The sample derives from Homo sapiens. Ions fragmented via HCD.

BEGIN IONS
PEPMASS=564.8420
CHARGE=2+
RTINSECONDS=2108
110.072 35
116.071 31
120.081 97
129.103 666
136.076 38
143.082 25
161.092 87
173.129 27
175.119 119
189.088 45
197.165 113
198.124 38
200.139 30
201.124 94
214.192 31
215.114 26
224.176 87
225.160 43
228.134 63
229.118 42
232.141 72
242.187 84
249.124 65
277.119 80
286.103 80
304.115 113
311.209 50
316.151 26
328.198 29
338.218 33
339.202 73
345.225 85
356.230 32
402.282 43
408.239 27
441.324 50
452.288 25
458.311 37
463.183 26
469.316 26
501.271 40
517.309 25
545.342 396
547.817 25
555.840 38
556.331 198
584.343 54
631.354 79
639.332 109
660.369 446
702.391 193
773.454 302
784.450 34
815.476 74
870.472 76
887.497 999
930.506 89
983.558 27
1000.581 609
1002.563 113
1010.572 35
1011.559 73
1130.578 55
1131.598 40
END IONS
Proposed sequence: KLNLDSIIGR - very high, 99%
Modified residues: none | Precursor error: +2.8 ppm | Bond coverage: 9 of 9 | Protein: Serine/threonine-protein phosphatase PP1-alpha catalytic subunit (PPP1CA, P62136)
Peaks accounted for: SI-CO internal 173.13, y1 175.12, LN-CO internal 200.14, SI internal 201.12, a2 214.19, y2-NH3 215.11, b2-H2O 224.18, b2-NH3 225.16, LN internal 228.13, LD internal 229.12, y2 232.14, b2 242.19, LDS internal 316.15, y3-NH3 328.20, b3-H2O 338.22, b3-NH3 339.20, y3 345.23, b3 356.23, b4-NH3 452.29, y4 458.31, b4 469.32, y5 545.34, precursor-H2O 2+ 555.84, precursor-NH3 2+ 556.33, b5 584.34, y6 660.37, y7 773.45, y8-NH3 870.47, y8 887.50, y9-NH3 983.56, y9 1000.58